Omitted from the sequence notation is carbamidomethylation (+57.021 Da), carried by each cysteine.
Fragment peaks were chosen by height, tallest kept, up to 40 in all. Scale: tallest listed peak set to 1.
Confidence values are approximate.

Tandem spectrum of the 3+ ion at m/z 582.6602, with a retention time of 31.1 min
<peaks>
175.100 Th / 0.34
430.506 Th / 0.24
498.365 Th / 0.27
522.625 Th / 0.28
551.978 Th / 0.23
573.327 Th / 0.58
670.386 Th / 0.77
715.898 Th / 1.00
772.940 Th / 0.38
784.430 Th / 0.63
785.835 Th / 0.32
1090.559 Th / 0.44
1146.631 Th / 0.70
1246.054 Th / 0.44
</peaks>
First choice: TTLNGISFKNPSTPIR
P(correct): 90%
Precursor mass error: +6.6 ppm | Share of listed intensity explained: 56% | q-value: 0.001 | Order taken from the database: T1-L3, N4-I6, S7-K9, S12-R16
Fragment matches:
573.327  y5
670.386  y6
715.898  y13(2+)
784.430  y7
1146.631  y10

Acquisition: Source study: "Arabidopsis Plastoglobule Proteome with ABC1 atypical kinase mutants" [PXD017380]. Sampled organism(s): Arabidopsis thaliana. Recorded for this sample: strain: Col-0; time: 2.5 weeks growth; medium: soil, 16 hour photoperiod. The digestion used trypsin. Data acquired on Q Exactive.